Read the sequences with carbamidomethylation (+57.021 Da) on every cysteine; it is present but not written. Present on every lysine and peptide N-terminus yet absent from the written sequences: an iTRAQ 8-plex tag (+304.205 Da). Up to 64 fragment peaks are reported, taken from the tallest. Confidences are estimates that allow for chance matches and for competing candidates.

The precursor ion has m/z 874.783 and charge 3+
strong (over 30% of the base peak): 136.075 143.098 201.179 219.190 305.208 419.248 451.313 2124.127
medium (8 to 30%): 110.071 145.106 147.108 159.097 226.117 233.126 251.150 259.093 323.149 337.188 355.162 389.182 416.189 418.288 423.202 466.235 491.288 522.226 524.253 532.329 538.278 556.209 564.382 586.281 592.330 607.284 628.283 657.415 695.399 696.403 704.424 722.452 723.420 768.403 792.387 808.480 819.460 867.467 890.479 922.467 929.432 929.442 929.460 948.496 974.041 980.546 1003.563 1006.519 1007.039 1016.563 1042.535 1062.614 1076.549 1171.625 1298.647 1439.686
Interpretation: WWDHLEQGTLGQVADMK (90%)
Modifications: only the fixed ones | Calculated monoisotopic mass: 2621.3522 Da | Intensity explained: 21% | Backbone bonds with an ion: 7 of 16 | Stretches of unproven order: W2-D3, Q7-V13, A14-M16
Assignments: y1 = 451.313, y4 = 768.403, b1 = 491.288, b3 = 792.387, b4 = 929.460, b5 = 1042.535, b6++ = 586.281, b9-H2O = 1439.686, Imm-H = 110.071, intact tag = 305.208

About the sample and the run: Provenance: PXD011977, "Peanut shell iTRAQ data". The sample material stems from Arachis hypogaea. Conditions of this sample: run type: fraction series; material: shell; extract: high-pH reversed-phase peptide fraction; itraq channels: mixed treatment conditions. The protease used was trypsin. The mass spectrometer used for acquisition was TripleTOF 5600.